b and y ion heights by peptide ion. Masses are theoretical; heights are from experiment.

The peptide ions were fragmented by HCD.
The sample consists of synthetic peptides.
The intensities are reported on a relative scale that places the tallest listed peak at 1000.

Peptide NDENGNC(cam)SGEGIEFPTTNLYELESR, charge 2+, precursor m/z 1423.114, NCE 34
175.119/258 "y1"
262.151/392 "y2"
391.194/151 "y3"
504.278/198 "y4"
633.320/229 "y5"
796.384/385 "y6"
909.468/195 "y7"
1225.606/216 "y10"
1322.659/1000 "y11"
1469.727/233 "y12"
1598.770/243 "y13"

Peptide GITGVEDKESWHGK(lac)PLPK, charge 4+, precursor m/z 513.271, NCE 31
147.113/575 "y1"
171.113/1000 "b2"
244.166/962 "y2"
329.182/261 "b4"
356.224/454 "y6²⁺"
424.753/172 "y7²⁺"
428.250/250 "b5"
454.302/203 "y4"
465.232/99 "b9²⁺"
517.793/115 "y8²⁺"
541.611/499 "y13³⁺"
561.309/59 "y9²⁺"
574.633/168 "y14³⁺"
593.641/346 "y15³⁺"
625.830/71 "y10²⁺"
627.323/616 "y16³⁺"
654.419/195 "y5"
689.878/215 "y11²⁺"
711.440/700 "y6"
747.391/69 "y12²⁺"
811.912/281 "y13²⁺"
848.499/125 "y7"
861.446/103 "y14²⁺"
889.957/45 "y15²⁺"
1250.653/56 "y10"

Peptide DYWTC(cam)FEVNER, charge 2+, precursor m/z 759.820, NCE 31
175.119/1000 "y1"
279.098/260 "b2"
304.162/240 "y2"
418.204/130 "y3"
477.211/148 "y7²⁺"
517.273/103 "y4"
646.315/227 "y5"
793.384/317 "y6"
953.415/475 "y7"
1054.462/722 "y8"
1240.542/147 "y9"

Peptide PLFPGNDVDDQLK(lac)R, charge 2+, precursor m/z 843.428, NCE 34
175.119/244 "y1"
211.144/652 "b2"
358.213/136 "b3"
375.235/26 "y2"
455.265/16 "b4"
488.319/23 "y3"
616.378/180 "y4"
664.826/315 "y11²⁺"
731.405/146 "y5"
738.360/140 "y12²⁺"
794.902/28 "y13²⁺"
846.432/166 "y6"
945.500/155 "y7"
1060.527/98 "y8"
1174.570/61 "y9"
1231.591/224 "y10"
1311.622/44 "b12"
1328.644/1000 "y11"
1475.713/83 "y12"